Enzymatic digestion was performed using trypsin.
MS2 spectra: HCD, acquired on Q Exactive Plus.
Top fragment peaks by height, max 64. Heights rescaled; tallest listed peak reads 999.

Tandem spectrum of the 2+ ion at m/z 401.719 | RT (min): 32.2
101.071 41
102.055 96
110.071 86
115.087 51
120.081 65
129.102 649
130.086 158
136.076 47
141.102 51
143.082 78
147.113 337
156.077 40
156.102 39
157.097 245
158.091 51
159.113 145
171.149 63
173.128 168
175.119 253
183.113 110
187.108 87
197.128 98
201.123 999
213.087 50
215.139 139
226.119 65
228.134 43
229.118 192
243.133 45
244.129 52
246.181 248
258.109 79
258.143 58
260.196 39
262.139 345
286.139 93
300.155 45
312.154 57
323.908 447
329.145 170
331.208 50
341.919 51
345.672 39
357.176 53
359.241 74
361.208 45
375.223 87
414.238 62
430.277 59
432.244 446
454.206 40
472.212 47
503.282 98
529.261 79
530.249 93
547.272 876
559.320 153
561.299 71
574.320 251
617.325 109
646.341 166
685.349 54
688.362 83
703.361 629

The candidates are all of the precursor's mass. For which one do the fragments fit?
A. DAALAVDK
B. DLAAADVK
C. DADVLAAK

The answer is DLAAADVK, option B.

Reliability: strong, 90%
Competing matches: DLAALGDK (very weak, 5%)
Explained peaks for the leading candidate:
129.102  y1-H2O
130.086  y1-NH3
147.113  y1
201.123  a2
229.118  b2
246.181  y2
258.109  int. AAD
286.139  int. ADV
300.155  b3
329.145  int. AAAD
357.176  int. AADV
361.208  y3
414.238  y4-H2O
432.244  y4
503.282  y5
574.320  y6